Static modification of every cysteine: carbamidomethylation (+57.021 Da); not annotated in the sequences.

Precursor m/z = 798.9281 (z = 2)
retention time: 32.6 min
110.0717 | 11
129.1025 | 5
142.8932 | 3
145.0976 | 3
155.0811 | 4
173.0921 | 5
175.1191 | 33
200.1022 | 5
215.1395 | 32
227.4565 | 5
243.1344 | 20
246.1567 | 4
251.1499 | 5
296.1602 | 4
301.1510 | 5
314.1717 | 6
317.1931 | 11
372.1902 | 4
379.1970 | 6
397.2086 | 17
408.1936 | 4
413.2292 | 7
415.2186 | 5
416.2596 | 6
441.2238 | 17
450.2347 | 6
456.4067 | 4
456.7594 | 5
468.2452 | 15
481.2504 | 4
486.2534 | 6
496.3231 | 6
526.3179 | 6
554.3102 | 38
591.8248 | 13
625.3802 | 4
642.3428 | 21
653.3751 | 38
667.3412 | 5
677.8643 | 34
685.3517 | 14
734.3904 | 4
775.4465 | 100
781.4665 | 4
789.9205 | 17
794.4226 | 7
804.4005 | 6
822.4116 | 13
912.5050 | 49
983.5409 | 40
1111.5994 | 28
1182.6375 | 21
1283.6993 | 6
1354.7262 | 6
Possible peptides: {"EIATAQAHPYVVAAR": "99%"}
Modified residues: none
Theoretical neutral mass: 1595.8420 Da
Precursor error: -0.2 ppm
Share of listed intensity explained: 76%
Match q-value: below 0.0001
Neutral mass: 1595.842 Da
Peak identities: y7 775.45; y8 912.51; y9 983.54; y13++ 677.86; y1 175.12; a2 215.14; y10 1111.60; y12++ 642.34; y11 1182.64; b2 243.13; b4-H2O 397.21; precursor-H2O++ 789.92; b5-H2O 468.25; b7 685.35; b8 822.41; y11++ 591.82; y3 317.19; imm. H 110.07; y13 1354.73; b3 314.17; b5 486.25; b8-H2O 804.40; y4 416.26; b7-H2O 667.34; y8++ 456.76; AT internal 173.09; AQ internal 200.10; TAQ internal 301.15; b4 415.22; ATAQ internal 372.19; b3-H2O 296.16; y2 246.16; AT-H2O internal 155.08; AT-CO internal 145.10

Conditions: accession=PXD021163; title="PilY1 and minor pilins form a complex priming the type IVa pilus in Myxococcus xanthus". In terms of species, the sample is from Myxococcus xanthus DK 1622. Protease: trypsin. Recorded on Q Exactive.